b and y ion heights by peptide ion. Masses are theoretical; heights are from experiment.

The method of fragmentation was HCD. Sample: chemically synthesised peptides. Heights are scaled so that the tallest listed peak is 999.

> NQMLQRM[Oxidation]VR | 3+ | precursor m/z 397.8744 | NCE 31
175.119 213 y1
243.109 106 b2
274.187 53 y2
289.166 138 y4++
353.195 457 y5++
386.200 85 b6++
409.737 999 y6++
421.223 42 y3
475.257 521 y7++
539.286 128 y8++

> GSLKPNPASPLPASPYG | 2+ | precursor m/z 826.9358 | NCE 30
239.103 170 y2
336.155 999 y3
386.240 20 b4
423.187 230 y4
483.293 20 b5
531.801 20 b11++
580.327 30 b12++
591.277 360 y6
597.336 60 b6
659.362 20 b14++
704.361 10 y7
765.425 60 b8
801.414 60 y8
852.457 130 b9
888.446 30 y9
949.510 20 b10
1056.536 30 y11
1062.594 340 b11
1230.684 90 b13
1267.632 30 y13
1317.716 260 b14

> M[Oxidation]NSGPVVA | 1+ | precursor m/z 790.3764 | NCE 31
189.123 170 y2
262.086 999 b2
288.192 80 y3
349.118 569 b3
385.245 679 y4
406.139 420 b4
442.266 240 y5
602.260 500 b6
701.329 410 b7

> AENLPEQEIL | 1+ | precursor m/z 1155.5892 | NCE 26
315.130 120 b3
428.214 110 b4
502.287 40 y4
525.267 30 b5
654.309 50 b6
728.383 999 y6
782.368 130 b7
841.467 100 y7
911.411 390 b8
955.509 20 y8
1024.495 350 b9

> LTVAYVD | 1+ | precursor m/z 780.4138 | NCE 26
215.139 50 b2
233.113 140 y2
314.207 150 b3
385.245 699 b4
396.177 250 y3
467.214 220 y4
548.308 999 b5
566.282 150 y5
647.376 649 b6
667.330 10 y6

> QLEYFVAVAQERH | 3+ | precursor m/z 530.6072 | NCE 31
156.077 460 y1
156.593 10 y2++
242.150 100 b2
285.143 40 y4++
312.178 90 y2
320.662 240 y5++
370.196 200 y6++
371.193 80 b3
405.714 380 y7++
441.220 150 y3
455.249 300 y8++
528.783 260 y9++
534.256 30 b4
569.279 400 y4
610.315 220 y10++
640.316 999 y5
674.836 120 y11++
681.324 40 b5
731.378 20 y12++
739.385 440 y6
780.393 40 b6
810.422 609 y7
851.430 30 b7
909.490 130 y8
1056.558 40 y9

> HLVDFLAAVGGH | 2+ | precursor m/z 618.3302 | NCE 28
156.077 380 y1
213.098 160 y2
251.150 999 b2
270.120 450 y3
350.219 170 b3
369.188 220 y4
398.721 30 b7++
434.240 20 b8++
440.225 160 y5
465.246 110 b4
511.262 160 y6
612.314 80 b5
624.346 100 y7
725.398 100 b6
771.415 100 y8
796.435 110 b7
867.472 160 b8
886.442 210 y9
966.541 120 b9
985.510 609 y10
1023.562 40 b10
1080.584 90 b11
1098.594 150 y11

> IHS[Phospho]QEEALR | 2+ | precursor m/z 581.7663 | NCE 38
175.119 490 y1
251.150 999 b2
359.240 230 y3
488.283 140 y4
525.224 559 y8++
617.325 210 y5
745.384 500 y6
912.382 200 y7